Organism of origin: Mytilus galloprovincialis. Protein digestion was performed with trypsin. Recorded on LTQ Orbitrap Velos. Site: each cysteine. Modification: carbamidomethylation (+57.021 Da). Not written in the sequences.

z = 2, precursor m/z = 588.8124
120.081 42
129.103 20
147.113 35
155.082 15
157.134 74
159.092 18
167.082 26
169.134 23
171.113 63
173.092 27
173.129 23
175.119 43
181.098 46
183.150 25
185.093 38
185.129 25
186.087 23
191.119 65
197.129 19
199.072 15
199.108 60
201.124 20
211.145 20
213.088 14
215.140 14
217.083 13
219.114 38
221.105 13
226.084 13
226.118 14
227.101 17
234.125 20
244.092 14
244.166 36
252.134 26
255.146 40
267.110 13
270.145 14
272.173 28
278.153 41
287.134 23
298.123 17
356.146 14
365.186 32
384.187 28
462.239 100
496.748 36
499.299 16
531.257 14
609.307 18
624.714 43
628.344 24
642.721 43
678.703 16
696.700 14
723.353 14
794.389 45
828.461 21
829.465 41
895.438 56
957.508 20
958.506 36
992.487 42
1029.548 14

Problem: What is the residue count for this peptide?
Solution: Residue count: 11.

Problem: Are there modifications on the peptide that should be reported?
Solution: None to report.

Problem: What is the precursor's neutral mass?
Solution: In daltons, 1175.610, from (m/z − 1.00728) × 2.

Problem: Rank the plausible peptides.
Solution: ALPTANFPSMK 99%

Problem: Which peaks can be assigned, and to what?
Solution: 120.081 F immonium; 129.103 y1-H2O; 147.113 y1; 157.134 a2; 185.129 b2; 252.134 internal PTA-H2O; 270.145 internal PTA; 278.153 y2; 287.134 internal TAN; 365.186 y3; 384.187 internal PTAN; 462.239 y4; 496.748 y9++; 531.257 internal PTANF; 609.307 y5; 723.353 y6; 794.389 y7; 895.438 y8; 992.487 y9

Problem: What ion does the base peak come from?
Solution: Ion: y4. m/z: 462.239. Corresponds to the last 4 residues (PSMK), charge 1+.

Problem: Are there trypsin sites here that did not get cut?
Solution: None were missed.

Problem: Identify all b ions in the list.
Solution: b2.

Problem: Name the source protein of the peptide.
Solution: Beta-galactosidase (MGAL_10B059908, A0A8B6EU15), residues 217 to 227.